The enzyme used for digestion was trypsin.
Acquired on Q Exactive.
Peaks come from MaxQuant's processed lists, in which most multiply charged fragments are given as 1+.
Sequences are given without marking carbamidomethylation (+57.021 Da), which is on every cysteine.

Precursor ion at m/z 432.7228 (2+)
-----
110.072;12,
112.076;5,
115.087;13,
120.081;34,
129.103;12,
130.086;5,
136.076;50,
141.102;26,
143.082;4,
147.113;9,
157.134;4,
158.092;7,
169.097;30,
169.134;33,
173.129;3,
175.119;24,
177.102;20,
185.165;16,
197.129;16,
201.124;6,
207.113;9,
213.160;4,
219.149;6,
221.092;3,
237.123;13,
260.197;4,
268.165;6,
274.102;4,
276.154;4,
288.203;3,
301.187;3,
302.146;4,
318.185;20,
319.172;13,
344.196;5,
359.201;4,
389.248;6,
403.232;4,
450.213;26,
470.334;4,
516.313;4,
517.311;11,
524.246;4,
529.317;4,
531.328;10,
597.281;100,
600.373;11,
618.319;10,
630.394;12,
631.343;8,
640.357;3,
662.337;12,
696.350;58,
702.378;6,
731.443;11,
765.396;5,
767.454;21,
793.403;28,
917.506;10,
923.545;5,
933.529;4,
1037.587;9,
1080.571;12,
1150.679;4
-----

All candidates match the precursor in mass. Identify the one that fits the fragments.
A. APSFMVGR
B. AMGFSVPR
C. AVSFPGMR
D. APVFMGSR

(D)
Looking at matched b and y ions, we get 4 for A, 2 for B, 2 for C and 8 for D.

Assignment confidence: very high, 99%
Peaks accounted for: 175.119 [y1+]; 319.172 [y3+]; 450.213 [y4+]; 597.281 [y5+]; 696.350 [y6+]; 793.403 [y7+]; 169.097 [b2+]; 268.165 [b3+]; 158.092 [y1-NH3+]; 302.146 [y3-NH3+]; 141.102 [a2+]; 169.134 [int. PV-CO]; 197.129 [int. PV]; 344.196 [int. PVF]; 120.081 [imm(F)]